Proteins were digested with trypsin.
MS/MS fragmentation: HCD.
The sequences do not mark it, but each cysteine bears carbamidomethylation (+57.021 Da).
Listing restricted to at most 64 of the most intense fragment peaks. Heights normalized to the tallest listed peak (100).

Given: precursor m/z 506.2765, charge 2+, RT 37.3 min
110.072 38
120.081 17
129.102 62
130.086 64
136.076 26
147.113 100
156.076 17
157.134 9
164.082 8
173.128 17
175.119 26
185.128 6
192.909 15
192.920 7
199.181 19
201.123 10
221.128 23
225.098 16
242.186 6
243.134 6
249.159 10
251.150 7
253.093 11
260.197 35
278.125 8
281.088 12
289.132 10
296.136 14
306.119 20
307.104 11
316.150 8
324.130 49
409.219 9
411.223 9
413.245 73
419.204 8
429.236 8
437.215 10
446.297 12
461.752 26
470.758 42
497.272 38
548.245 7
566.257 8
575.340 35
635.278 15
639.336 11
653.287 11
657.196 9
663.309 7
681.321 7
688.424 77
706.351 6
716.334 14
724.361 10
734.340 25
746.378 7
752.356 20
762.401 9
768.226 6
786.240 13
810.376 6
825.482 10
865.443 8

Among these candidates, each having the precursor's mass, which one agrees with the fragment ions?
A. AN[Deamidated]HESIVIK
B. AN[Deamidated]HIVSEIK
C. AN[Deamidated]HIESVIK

It's C: AN[Deamidated]HIESVIK.

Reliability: 99%
Ions assigned: 147.113 is y1, 688.424 is y6, 413.245 is y7²⁺, 130.086 is y1-NH3, 129.102 is y1-H2O, 324.130 is b3, 470.758 is y8²⁺, 497.272 is prec-H2O²⁺, 110.072 is immonium H, 260.197 is y2, 575.340 is y5, 461.752 is y8-H2O²⁺, 734.340 is b7-H2O, 752.356 is b7, 306.119 is b3-H2O, 225.098 is internal N[Deamidated]H-CO, 635.278 is b6-H2O, 296.136 is a3, 446.297 is y4, 307.104 is b3-NH3, 253.093 is internal N[Deamidated]H, 653.287 is b6, 825.482 is y7, 437.215 is b4, 724.361 is a7, 409.219 is a4, 566.257 is b5, 316.150 is internal ESV, 419.204 is b4-H2O, 429.236 is internal IESV, 865.443 is b8, 548.245 is b5-H2O, 251.150 is internal HI, 242.186 is y2-H2O, 243.134 is internal IE